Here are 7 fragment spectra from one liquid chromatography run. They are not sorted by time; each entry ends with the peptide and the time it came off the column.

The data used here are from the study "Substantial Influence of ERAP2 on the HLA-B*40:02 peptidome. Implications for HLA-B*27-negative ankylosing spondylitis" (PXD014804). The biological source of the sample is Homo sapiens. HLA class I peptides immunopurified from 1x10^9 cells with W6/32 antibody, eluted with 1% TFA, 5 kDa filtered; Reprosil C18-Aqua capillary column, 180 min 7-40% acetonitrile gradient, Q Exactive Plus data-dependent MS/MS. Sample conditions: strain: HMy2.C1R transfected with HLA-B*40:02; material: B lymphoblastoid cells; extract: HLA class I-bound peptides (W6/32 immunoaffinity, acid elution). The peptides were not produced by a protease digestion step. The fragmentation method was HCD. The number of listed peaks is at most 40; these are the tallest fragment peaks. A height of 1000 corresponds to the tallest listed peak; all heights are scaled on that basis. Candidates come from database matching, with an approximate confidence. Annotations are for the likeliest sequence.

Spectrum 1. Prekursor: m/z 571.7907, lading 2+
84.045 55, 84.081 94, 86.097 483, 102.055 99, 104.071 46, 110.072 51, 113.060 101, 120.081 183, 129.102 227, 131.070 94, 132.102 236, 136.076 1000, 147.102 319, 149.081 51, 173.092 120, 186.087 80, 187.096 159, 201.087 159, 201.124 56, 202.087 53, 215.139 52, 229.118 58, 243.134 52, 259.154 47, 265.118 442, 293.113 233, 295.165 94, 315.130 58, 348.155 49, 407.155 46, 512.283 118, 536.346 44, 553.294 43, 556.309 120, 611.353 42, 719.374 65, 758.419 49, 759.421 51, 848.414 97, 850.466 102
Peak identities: 132.102 y1+ +L | 295.165 y2+ +Y | 536.346 y4+ +KL | 850.466 y7+ +NAE | 293.113 b2+ +YE | 407.155 b3+ +N | 848.414 b7+ | 265.118 a2+ | 173.092 int AE-CO | 186.087 int NA | 201.087 int AE | 315.130 int ENA | 84.045 imm(E-H2O) | 84.081 imm(K-NH3) | 86.097 imm(L/I) | 102.055 imm(E) | 136.076 imm(Y)
ID: YENAEKLYL [confident]
Recorded at 65.3 min

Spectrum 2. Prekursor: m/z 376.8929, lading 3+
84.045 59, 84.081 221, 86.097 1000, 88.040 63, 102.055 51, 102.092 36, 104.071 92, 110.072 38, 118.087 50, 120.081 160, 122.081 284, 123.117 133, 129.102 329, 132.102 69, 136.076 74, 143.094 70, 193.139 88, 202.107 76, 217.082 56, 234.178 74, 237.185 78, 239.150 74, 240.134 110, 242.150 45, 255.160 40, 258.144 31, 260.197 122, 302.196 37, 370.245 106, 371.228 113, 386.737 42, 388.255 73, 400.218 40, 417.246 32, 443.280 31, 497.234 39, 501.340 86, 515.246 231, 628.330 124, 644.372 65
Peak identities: 132.102 y1+ +L | 260.197 y2+ +K | 388.255 y3+ +Q | 501.340 y4+ +I | 258.144 b2+ +KE | 400.218 b4+ +AA | 515.246 b5+ +D | 628.330 b6+ +I | 370.245 y3-H2O+ | 371.228 y3-NH3+ | 240.134 b2-H2O+ | 497.234 b5-H2O+ | 242.150 int IQ | 84.045 imm(E-H2O) | 84.081 imm(K-NH3) | 86.097 imm(L/I) | 88.040 imm(D) | 102.055 imm(E)
ID: KEAADIIQKL [confident]
Recorded at 57.4 min

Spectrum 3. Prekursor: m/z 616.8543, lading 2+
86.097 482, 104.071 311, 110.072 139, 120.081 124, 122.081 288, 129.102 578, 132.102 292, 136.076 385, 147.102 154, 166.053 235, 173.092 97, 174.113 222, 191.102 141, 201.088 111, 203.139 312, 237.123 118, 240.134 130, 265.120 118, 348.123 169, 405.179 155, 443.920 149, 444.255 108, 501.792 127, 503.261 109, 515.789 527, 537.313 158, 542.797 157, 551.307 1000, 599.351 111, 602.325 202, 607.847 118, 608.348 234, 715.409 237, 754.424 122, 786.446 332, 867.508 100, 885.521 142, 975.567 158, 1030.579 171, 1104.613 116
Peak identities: 132.102 y1+ +L | 203.139 y2+ +A | 975.567 y8+ | 1104.613 y9+ +E | 754.424 b6+ | 867.508 b7+ +L | 1030.579 b8+ +Y | 515.789 b8++ | 551.307 b9++ +A | 240.134 b2-H2O+ | 542.797 b9-NH3++ | 607.847 prec-H2O++ | 608.348 prec-NH3++ | 86.097 imm(L/I) | 136.076 imm(Y)
ID: KEKRPDLYAL [confident]
Recorded at 47.7 min

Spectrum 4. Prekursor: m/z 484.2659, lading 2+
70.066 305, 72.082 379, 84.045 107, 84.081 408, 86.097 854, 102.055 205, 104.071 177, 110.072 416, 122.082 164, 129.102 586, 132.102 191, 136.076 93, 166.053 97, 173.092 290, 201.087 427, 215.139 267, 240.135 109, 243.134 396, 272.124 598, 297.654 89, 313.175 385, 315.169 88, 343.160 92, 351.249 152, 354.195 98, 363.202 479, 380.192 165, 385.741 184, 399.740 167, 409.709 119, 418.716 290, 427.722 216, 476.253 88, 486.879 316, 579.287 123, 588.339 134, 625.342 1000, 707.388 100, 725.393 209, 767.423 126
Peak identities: 132.102 y1+ +L | 588.339 y5+ | 725.393 y6+ +H | 363.202 y6++ | 427.722 y7++ +E | 243.134 b2+ +IE | 380.192 b3+ +H | 579.287 b5+ +AQ | 707.388 b6+ +K | 354.195 b6++ | 418.716 b7++ +E | 409.709 b7-H2O++ | 215.139 a2+ | 84.045 imm(E-H2O) | 84.081 imm(K-NH3) | 86.097 imm(L/I) | 102.055 imm(E) | 110.072 imm(H)
ID: IEHAQKEL [confident]
Recorded at 22.3 min

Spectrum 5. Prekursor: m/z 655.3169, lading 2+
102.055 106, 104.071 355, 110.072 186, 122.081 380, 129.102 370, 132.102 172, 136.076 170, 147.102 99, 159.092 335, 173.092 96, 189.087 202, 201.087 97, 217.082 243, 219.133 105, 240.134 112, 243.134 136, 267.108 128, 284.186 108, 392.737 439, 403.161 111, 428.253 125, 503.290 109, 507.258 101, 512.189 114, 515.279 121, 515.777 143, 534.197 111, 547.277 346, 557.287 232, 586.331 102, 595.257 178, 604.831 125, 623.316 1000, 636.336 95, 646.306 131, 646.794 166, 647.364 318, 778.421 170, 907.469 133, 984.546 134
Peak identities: 132.102 y1+ +L | 219.133 y2+ +S | 503.290 y4+ +RQ | 778.421 y6+ +KM[Oxidation] | 907.469 y7+ +E | 547.277 y8++ +W | 217.082 b2+ +SE | 403.161 b3+ +W | 586.331 y5-CH4SO+ | 515.279 y8-CH4SO++ | 189.087 a2+ | 623.316 prec-CH4SO++ | 646.306 prec-H2O++ | 646.794 prec-NH3++ | 102.055 imm(E) | 159.092 imm(W) | 515.777 y8-CH4SO++ isotope
ID: SEWEKM[Oxidation]RQSL [confident]
Recorded at 40.1 min

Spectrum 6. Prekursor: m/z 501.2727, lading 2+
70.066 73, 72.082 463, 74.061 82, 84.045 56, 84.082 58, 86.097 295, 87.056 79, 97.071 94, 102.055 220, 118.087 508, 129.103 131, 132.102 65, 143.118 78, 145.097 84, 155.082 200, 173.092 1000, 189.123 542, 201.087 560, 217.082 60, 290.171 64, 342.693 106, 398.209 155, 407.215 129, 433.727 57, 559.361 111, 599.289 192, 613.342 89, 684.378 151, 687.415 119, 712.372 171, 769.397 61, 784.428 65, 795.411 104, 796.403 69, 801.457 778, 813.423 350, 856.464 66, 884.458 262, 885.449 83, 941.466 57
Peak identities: 118.087 y1+ +V | 189.123 y2+ +A | 290.171 y3+ +T | 559.361 y5+ +RI | 687.415 y6+ +Q | 801.457 y7+ +N | 201.087 b2+ +AE | 599.289 b5+ +NQR | 712.372 b6+ +I | 813.423 b7+ +T | 407.215 b7++ | 884.458 b8+ +A | 784.428 y7-NH3+ | 795.411 b7-H2O+ | 796.403 b7-NH3+ | 398.209 b7-H2O++ | 433.727 b8-H2O++ | 173.092 a2+ | 684.378 a6+ | 856.464 a8+ | 72.082 imm(V) | 74.061 imm(T) | 84.045 imm(E-H2O) | 86.097 imm(L/I) | 87.056 imm(N) | 102.055 imm(E)
ID: AENQRITAV [confident]
Recorded at 34.4 min

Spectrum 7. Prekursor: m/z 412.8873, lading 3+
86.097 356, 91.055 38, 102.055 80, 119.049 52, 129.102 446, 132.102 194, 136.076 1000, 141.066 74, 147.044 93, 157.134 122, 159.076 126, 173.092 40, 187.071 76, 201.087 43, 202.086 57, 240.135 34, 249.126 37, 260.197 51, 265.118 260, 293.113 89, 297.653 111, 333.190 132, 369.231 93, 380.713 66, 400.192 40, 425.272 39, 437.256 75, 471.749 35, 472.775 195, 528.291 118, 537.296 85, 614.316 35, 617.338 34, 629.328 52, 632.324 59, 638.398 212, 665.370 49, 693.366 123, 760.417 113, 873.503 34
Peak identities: 132.102 y1+ +L | 260.197 y2+ +K | 632.324 y5+ +ENE | 760.417 y6+ +K | 380.713 y6++ | 873.503 y7+ +L | 437.256 y7++ | 472.775 y8++ +A | 537.296 y9++ +E | 293.113 b2+ +YE | 614.316 y5-H2O+ | 528.291 y9-H2O++ | 265.118 a2+ | 173.092 int EA-CO | 201.087 int EA | 86.097 imm(L/I) | 102.055 imm(E) | 136.076 imm(Y)
ID: YEALKENEKL [confident]
Recorded at 42.5 min